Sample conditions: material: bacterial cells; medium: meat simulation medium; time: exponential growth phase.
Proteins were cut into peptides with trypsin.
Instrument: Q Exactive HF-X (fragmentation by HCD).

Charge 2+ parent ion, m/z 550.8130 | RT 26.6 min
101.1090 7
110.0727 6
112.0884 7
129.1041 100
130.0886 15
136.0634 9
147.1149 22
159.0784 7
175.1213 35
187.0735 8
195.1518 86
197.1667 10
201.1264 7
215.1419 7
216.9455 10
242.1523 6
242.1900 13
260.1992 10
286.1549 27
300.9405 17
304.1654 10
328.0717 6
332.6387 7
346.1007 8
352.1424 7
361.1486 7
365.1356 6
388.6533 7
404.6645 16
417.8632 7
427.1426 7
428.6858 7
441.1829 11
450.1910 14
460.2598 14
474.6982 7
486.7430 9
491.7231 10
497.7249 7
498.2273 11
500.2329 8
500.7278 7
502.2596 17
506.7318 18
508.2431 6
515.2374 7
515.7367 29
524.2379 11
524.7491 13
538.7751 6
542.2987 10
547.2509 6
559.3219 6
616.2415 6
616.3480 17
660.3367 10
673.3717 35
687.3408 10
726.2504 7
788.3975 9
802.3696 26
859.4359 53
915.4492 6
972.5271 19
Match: KIAQIENER
Certainty: very high, 99%
Mods: none
Molecular formula: C46H81N15O16
Error: +11.7 ppm
Matched intensity: 22%
Protein match: Uncharacterized protein (RAK27_02935, A0AAW9JVE4)
Organism: Carnobacterium maltaromaticum
Neutral mass: 1099.611 Da
Residues the ladder does not order: E6-N7
Fragment annotation: y1 = 175.12; y2 = 304.17; y4 = 547.25; y5 = 660.34; y6 = 788.40; y7 = 859.44; y8 = 972.53; b2 = 242.19; y2-H2O = 286.15; a1 = 101.11; precursor-NH3++ = 542.30; imm(R-NH3) = 112.09